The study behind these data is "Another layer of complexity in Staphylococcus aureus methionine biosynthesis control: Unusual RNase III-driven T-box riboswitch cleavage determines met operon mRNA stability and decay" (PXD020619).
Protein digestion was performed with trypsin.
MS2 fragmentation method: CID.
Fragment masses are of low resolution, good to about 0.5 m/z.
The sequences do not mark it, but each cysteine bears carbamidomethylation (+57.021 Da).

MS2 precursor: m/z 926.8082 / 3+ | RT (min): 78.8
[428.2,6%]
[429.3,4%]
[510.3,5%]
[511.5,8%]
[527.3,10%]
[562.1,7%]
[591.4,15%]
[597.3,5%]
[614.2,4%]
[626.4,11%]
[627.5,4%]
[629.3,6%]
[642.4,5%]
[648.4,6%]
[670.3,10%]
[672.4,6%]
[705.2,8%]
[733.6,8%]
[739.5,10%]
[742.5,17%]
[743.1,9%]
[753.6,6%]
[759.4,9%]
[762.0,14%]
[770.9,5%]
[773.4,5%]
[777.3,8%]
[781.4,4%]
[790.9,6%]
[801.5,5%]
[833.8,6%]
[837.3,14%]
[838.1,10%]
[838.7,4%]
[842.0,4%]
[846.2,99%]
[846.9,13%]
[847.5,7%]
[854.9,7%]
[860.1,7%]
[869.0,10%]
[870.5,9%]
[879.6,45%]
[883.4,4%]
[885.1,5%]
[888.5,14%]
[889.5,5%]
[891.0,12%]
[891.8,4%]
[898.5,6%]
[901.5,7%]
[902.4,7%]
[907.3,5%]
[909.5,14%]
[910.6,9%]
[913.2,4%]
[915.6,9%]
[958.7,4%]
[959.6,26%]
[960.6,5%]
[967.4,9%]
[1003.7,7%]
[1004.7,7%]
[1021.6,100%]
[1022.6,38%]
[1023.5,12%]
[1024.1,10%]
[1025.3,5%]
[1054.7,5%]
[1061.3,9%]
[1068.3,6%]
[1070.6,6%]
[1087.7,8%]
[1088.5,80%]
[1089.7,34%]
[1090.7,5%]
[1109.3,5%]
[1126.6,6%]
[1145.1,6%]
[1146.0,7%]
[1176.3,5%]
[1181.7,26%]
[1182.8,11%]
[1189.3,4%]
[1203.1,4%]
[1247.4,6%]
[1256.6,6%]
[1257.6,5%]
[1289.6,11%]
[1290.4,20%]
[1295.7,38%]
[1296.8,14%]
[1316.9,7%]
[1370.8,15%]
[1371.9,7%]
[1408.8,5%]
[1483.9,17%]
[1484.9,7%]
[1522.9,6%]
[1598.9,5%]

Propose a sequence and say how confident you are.
SLSSDDKIIEPANINCPGQIVVSGHK
Match probability: 99%

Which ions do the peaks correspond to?
y(4)	428.2
y(5)-NH3	510.3
y(10)++	511.5
y(5)	527.3
y(11)++	591.4
y(6)	626.4
y(6) iso1	627.5
y(13)++	705.2
b(7) or b(14)-H2O++	733.6
y(7)	739.5
b(14)++	742.5
y(14)++	762.0
y(16)++	846.2
b(16)-H2O++	870.5
b(16)++	879.6
b(9)	959.6
b(9) iso1	960.6
y(18)++	967.4
y(10)-H2O	1003.7
y(10)	1021.6
y(10) iso1	1022.6
b(10)-H2O	1070.6
y(20)++	1087.7
b(10)	1088.5
b(10) iso1	1089.7
b(21)++	1126.6
b(22)++	1176.3
y(11)	1181.7
y(11) iso1	1182.8
b(12)	1256.6
b(12) iso1	1257.6
y(24)++	1289.6
y(12)	1295.7
y(12) iso1	1296.8
b(25)++	1316.9
b(13)	1370.8
b(13) iso1	1371.9
y(13)	1408.8
b(14)	1483.9
b(14) iso1	1484.9
y(14)	1522.9